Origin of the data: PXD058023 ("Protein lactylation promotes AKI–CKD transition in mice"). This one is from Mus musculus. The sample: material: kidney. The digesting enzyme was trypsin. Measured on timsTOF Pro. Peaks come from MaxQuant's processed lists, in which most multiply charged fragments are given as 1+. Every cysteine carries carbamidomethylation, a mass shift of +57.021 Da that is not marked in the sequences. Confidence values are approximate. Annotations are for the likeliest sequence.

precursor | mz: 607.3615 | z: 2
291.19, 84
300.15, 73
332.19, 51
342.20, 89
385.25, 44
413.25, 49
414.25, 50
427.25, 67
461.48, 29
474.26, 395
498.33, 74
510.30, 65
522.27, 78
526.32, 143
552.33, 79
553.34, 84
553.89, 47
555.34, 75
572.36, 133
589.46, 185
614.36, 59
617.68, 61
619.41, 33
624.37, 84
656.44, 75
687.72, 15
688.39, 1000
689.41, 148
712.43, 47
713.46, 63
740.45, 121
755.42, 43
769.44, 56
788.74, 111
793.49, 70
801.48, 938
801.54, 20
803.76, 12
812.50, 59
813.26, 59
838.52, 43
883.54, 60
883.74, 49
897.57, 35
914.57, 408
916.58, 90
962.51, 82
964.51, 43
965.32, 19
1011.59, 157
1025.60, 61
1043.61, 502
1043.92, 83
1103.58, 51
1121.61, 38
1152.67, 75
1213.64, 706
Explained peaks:
y6: 688.39
y7: 801.48
y9: 1043.61
y8: 914.57
y5: 474.26
b5: 526.32
b6: 740.45
b3: 300.15
b7-H2O: 793.49
y9-H2O: 1025.60
y3: 332.19
Possible identities:
* AVELLK[hydroxyisobutyryl]AAQGK (90%)
Elemental formula: C54H96N14O17 | Theoretical neutral mass: 1212.7078 Da | Error: +0.5 ppm | Bond coverage: 6 of 10 | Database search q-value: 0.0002 | Source protein: Protein lin-7 homolog C (Lin7c, O88952) | Species: Mus musculus | Measured neutral mass: 1212.708 Da | Order not shown by the fragments: A1-V2, Q9-K11